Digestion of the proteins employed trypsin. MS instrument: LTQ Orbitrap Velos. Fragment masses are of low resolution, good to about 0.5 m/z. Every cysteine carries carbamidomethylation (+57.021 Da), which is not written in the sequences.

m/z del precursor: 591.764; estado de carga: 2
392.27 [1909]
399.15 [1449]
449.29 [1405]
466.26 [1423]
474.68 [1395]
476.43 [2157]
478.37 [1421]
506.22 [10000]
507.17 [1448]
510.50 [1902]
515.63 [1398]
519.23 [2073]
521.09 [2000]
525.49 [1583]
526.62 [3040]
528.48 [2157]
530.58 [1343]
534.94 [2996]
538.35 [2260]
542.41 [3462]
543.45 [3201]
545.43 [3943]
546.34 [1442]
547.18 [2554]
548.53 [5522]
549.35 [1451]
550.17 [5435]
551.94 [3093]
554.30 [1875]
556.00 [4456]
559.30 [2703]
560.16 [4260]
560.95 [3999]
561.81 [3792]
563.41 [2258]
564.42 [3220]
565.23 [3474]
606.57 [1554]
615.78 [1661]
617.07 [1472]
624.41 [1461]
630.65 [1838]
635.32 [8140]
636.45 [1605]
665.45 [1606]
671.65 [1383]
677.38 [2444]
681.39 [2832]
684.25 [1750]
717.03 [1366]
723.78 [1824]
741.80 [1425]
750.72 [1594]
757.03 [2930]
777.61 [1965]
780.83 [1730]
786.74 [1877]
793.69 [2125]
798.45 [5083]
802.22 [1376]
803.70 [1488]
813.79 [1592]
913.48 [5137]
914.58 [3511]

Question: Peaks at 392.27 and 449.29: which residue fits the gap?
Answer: The residue mass of glycine (G) is 57.02, which matches the gap of 57.02.

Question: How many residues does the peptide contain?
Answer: 11 residues long.

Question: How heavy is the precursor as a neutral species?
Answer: 1181.513 Da, where the mass equals 2 times (m/z − 1.00728).

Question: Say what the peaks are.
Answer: 392.27 -> y3 +GCR | 449.29 -> y4 +G | 506.22 -> y5 +G | 635.32 -> y6 +E | 798.45 -> y7 +Y | 913.48 -> y8 +D | 542.41 -> y10^2+ +GI | 677.38 -> b6 | 507.17 -> y5 M+1 | 636.45 -> y6 M+1 | 914.58 -> y8 M+1

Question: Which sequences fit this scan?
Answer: VGIDYEGGGCR, 99%

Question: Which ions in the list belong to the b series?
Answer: b6.

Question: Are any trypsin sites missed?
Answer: No.

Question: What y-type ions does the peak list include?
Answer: y3, y4, y5, y6, y7, y8 and y10.